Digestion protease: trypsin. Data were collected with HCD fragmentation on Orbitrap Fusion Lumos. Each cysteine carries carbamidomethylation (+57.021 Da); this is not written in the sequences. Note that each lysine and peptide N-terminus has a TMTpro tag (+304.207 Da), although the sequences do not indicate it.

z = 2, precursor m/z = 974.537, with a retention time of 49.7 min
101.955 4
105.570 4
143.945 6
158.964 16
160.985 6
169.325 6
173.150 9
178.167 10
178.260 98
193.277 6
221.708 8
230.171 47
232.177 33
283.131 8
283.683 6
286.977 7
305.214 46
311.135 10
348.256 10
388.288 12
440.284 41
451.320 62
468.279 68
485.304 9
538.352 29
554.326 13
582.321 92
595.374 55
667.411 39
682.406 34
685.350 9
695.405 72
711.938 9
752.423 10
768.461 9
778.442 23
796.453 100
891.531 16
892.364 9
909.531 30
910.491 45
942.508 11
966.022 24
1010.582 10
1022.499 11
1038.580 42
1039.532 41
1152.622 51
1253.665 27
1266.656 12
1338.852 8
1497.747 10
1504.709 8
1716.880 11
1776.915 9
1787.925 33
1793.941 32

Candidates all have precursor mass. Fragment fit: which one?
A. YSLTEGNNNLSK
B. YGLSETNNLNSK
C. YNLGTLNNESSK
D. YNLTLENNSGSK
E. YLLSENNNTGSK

Option: D; peptide: YNLTLENNSGSK. How many b and y ions match? 4 for A, 4 for B, 8 for C, 16 for D and 5 for E.

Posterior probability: 0.99
Fragment assignments: 451.32: y1 +K | 538.35: y2 +S | 595.37: y3 +G | 682.41: y4 +S | 910.49: y6 +NN | 1039.53: y7 +E | 1253.67: y9 +TL | 468.28: b1 +Y | 582.32: b2 +N | 695.41: b3 +L | 796.45: b4 +T | 909.53: b5 +L | 1038.58: b6 +E | 1152.62: b7 +N | 1266.66: b8 +N | 1497.75: b11 +SGS | 1022.50: y7-NH3 | 778.44: b4-H2O | 891.53: b5-H2O | 440.28: a1 | 554.33: a2 | 667.41: a3 | 768.46: a4 | 1010.58: a6 | 966.02: p-NH3^2 | 305.21: cleaved tag